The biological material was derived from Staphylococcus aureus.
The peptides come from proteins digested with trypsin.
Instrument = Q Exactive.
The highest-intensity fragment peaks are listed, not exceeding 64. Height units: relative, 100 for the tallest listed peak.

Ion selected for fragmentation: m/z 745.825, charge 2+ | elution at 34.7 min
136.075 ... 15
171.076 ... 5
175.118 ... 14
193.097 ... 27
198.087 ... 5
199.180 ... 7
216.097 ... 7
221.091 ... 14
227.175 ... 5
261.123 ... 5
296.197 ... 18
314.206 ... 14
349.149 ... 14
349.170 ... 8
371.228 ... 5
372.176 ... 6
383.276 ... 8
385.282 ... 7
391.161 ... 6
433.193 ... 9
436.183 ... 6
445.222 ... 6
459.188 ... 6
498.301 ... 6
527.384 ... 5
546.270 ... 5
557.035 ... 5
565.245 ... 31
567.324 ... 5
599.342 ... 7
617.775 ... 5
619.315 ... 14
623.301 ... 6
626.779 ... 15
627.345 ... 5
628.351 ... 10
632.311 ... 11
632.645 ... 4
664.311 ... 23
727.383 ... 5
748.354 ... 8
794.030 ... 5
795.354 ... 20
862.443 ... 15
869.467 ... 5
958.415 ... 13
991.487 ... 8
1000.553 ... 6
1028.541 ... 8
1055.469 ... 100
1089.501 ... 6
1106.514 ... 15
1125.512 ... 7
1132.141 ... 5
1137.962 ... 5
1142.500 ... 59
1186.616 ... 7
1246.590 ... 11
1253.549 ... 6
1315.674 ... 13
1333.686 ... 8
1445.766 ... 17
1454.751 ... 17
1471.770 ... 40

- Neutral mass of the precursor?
  M = (m/z − 1.00728) × 2 = 1489.635 Da.

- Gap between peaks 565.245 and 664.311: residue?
  Here the gap is 99.066, a match for valine (V) with its residue mass of 99.068.

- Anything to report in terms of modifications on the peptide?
  No, there is none to report.

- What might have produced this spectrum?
  GYQSPYMVTDSDK
Estimated probability: 0.99

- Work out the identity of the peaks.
  1055.469: y9 | 565.245: y5 | 193.097: a2 | 664.311: y6 | 795.354: y7 | 626.779: y11-H2O++ | 136.075: immonium Y | 221.091: b2 | 349.149: b3 | 958.415: y8 | 349.170: y3 | 216.097: internal-QS | 436.183: b4 | 261.123: internal-PY | 198.087: internal-QS-H2O
Likely co-fragmented peptide: LLRDELESATGQR/2 at m/z 744.39, with 175.118: y1 | 227.175: b2 | 383.276: b3 | 498.301: b4 | 619.315: y6 | 627.345: b5 | 748.354: y7 | 869.467: b7